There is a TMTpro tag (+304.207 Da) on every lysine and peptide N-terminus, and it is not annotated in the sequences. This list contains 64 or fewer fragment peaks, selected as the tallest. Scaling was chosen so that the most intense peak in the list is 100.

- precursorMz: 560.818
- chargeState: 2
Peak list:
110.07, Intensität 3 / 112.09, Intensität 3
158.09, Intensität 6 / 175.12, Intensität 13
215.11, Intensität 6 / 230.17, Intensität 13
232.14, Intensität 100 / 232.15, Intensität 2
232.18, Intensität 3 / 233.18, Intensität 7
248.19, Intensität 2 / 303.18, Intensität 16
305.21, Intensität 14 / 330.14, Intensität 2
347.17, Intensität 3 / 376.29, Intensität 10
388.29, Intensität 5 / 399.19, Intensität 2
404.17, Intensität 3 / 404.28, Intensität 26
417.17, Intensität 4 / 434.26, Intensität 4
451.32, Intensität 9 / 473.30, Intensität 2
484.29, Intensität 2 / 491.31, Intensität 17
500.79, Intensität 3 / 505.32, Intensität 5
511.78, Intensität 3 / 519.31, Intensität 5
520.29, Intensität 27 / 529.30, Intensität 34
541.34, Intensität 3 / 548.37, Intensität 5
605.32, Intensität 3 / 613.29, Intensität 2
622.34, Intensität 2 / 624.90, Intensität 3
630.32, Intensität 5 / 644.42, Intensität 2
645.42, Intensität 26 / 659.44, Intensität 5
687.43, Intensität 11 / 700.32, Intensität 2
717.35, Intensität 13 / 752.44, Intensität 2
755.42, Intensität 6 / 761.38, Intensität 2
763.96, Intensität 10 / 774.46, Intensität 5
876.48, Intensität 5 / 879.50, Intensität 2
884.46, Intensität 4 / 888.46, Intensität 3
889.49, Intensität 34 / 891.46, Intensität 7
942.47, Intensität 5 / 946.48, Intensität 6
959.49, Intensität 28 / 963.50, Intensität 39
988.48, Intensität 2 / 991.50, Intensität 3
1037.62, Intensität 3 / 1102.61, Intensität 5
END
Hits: {"VSPVSDGR": "99%"}
Modifications: only the fixed ones
Molecular formula: C41[13C]7H82N12[15N]2O16
Share of listed intensity explained: 47%
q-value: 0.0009
Organism: Mus musculus
Order not fixed by the main ion series: P3-V4
Peak identities: 232.14: y2 | 889.49: b6 | 404.28: b1 | 491.31: b2 | 305.21: intact tag | 717.35: y7 | 175.12: y1 | 687.43: b4 | 376.29: a1 | 158.09: y1-NH3 | 215.11: y2-NH3 | 630.32: y6 | 659.44: a4 | 774.46: b5 | 417.17: y4-NH3 | 112.09: imm. R-NH3 | 347.17: y3 | 399.19: internal PVSD | 613.29: y6-NH3 | 330.14: y3-NH3 | 473.30: b2-H2O | 700.32: y7-NH3

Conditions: The biological source of the sample is Mus musculus. The sample: strain: C57BL/6J; genotype: wild type; mixed in run: ages 6, 15, 24 and 30 months. Proteolysis: trypsin. Mass spectrometer: Orbitrap Fusion Lumos.